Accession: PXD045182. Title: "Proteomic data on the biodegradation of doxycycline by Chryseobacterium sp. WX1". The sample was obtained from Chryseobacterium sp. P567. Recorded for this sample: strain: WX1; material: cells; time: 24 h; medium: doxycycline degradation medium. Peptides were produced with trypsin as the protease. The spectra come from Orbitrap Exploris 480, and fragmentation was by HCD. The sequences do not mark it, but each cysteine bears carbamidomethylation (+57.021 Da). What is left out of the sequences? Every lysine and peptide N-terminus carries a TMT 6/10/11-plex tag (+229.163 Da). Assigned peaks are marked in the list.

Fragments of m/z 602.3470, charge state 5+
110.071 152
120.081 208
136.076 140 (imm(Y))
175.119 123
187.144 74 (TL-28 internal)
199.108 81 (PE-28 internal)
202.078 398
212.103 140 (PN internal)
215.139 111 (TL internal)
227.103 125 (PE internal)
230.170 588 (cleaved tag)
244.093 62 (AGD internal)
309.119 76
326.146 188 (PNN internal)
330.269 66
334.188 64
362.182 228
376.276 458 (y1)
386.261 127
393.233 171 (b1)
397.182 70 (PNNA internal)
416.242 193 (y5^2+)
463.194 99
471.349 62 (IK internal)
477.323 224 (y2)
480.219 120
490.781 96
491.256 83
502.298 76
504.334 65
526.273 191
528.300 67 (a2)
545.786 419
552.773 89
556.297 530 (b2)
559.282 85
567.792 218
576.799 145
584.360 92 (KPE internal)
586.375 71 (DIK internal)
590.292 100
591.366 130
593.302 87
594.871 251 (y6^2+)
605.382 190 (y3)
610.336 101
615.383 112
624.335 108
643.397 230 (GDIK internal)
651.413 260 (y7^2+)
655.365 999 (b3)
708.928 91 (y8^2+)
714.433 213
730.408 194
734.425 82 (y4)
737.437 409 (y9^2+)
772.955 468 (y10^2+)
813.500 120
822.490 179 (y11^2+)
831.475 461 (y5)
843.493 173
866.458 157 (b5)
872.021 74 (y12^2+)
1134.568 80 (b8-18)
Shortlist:
1. YYVPNNATLVVAGDIKPEQTK [0.99]
Calculated monoisotopic mass: 3006.6999 Da | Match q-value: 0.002 | Measured neutral mass: 3006.699 Da